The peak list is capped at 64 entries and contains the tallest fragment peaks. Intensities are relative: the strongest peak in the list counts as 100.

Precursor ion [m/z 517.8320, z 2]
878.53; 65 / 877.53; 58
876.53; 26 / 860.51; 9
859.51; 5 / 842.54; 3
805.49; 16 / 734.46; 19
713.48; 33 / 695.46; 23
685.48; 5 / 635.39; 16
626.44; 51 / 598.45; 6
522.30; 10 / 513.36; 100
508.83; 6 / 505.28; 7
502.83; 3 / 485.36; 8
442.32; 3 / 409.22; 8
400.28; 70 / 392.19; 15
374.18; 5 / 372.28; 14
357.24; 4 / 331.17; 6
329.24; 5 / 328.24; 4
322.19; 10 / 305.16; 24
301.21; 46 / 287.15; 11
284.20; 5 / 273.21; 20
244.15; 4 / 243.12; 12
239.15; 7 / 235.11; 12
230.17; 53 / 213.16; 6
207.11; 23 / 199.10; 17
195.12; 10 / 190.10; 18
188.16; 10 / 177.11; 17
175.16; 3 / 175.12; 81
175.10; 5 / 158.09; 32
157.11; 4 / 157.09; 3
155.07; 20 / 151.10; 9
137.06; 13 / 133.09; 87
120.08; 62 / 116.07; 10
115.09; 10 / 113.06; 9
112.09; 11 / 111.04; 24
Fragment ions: {"112.09": "imm(R-NH3)", "120.08": "imm(F)", "157.11": "y_1-H2O", "158.09": "y_1-NH3", "175.12": "y_1", "207.11": "int. SF-CO", "213.16": "int. VL", "230.17": "intact tag", "235.11": "int. SF", "273.21": "a_1", "301.21": "b_1", "305.16": "y_2-NH3", "322.19": "y_2", "372.28": "a_2", "392.19": "y_3-NH3", "400.28": "b_2", "409.22": "y_3", "485.36": "a_3", "505.28": "y_4-NH3", "508.83": "parent-H2O++", "513.36": "b_3", "522.30": "y_4", "598.45": "a_4", "626.44": "b_4", "635.39": "y_5", "685.48": "a_5", "695.46": "b_5-H2O", "713.48": "b_5", "734.46": "y_6", "842.54": "b_6-H2O"}
Best candidate: [TMT6plex]-AVLLSFR, 99%
Molecular formula: C46[13C]4H84N11[15N]O11
Mass error: +0.7 ppm
Precursor neutral mass: 1033.649 Da

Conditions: Protease for the digest: trypsin.